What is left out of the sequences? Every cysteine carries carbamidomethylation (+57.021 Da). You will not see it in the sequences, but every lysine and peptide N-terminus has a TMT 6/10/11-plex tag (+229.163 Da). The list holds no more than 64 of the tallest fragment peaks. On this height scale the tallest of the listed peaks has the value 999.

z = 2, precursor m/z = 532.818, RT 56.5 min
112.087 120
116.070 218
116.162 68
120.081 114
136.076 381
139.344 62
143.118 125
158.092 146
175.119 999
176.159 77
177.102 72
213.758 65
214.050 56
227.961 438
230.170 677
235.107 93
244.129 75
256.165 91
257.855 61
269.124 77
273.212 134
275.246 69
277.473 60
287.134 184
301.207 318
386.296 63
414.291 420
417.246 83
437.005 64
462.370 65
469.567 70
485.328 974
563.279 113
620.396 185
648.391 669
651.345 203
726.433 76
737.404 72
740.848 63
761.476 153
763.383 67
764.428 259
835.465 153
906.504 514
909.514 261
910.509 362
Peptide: ALAYIER (99%)
Mods: only the fixed ones
Chemical formula: C46[13C]4H82N11[15N]O13
Calculated mass: 1063.6229 Da
Protein match: LD23292p (Mcr, Q9VLT3)
Protein's organism: Drosophila melanogaster
Neutral mass: 1063.621 Da
Peaks accounted for: 112.09: immonium R-NH3, 136.08: immonium Y, 158.09: y1-NH3, 175.12: y1, 230.17: whole tag, 235.11: int AY, 273.21: a1, 287.13: y2-NH3, 301.21: b1, 386.30: a2, 414.29: b2, 417.25: y3, 485.33: b3, 563.28: y4-NH3, 620.40: a4, 648.39: b4, 651.35: y5, 761.48: b5, 764.43: y6

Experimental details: The specimen is from Drosophila melanogaster. Conditions of this sample: material: embryos; time: 18-24 h after egg laying; extract: anti-HA immunoprecipitation; mixed conditions: BRWD3-HA IP and Oregon-R control IP, 3 replicates each. The digest was prepared with trypsin. Measured on Orbitrap Fusion (HCD).